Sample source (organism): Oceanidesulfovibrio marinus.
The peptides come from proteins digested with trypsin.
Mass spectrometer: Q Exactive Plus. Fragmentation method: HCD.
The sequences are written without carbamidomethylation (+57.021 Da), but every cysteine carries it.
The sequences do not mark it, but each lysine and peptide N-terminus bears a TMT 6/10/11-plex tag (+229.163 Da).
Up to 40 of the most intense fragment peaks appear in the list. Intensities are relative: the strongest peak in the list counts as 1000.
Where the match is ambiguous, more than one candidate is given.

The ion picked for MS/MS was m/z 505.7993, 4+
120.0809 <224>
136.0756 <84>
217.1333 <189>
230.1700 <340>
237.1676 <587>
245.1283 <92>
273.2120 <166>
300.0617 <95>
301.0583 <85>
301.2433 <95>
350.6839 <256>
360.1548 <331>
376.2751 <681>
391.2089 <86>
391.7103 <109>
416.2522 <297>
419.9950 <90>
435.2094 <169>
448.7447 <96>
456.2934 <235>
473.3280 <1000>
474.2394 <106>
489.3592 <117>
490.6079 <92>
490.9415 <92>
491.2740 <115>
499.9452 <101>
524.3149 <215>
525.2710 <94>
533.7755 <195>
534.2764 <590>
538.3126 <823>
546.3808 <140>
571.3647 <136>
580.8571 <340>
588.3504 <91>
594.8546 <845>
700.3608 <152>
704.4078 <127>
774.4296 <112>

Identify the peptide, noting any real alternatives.
EDKPFLPFDPK
Estimated probability: 0.99
Lower-ranked matches: none

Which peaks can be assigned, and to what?
y1: 376.2751
y2: 473.3280
y2^2: 237.1676
y3: 588.3504
b2: 474.2394
b3^2: 416.2522
b5^2: 538.3126
b6^2: 594.8546
b9^2: 774.4296
internal PF-CO: 217.1333
internal PF: 245.1283
internal PFD: 360.1548
imm F: 120.0809
intact tag: 230.1700